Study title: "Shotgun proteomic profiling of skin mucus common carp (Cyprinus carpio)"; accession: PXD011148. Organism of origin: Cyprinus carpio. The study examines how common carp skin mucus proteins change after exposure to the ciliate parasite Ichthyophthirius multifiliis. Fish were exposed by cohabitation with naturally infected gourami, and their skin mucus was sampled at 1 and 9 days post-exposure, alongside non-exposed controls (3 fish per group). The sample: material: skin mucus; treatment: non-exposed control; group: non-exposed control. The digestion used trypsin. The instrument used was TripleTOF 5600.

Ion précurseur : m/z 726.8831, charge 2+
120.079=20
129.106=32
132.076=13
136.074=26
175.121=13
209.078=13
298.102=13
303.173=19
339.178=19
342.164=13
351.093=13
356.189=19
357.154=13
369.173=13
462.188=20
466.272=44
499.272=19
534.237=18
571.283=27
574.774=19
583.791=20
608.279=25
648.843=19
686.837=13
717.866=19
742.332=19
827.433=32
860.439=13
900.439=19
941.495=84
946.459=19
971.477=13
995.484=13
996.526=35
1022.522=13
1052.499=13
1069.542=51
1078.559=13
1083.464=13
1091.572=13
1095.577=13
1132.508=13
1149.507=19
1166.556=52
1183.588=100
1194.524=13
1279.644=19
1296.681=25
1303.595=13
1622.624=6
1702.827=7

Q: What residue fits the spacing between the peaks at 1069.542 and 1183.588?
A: Gap: 114.046 | Match: asparagine (N) | Residue mass: 114.043

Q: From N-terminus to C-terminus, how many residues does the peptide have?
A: It has 12 residues.

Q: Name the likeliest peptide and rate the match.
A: GVINQNVFDKYR
Reliability: 99%

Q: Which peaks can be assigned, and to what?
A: 120.079 is imm. F, 136.074 is imm. Y, 175.121 is y1, 357.154 is int NQN, 466.272 is y3, 583.791 is y9-17^2+, 648.843 is y10^2+, 717.866 is parent-18^2+, 827.433 is y6, 941.495 is y7, 1052.499 is y8-17, 1069.542 is y8, 1166.556 is y9-17, 1183.588 is y9, 1279.644 is y10-17, 1296.681 is y10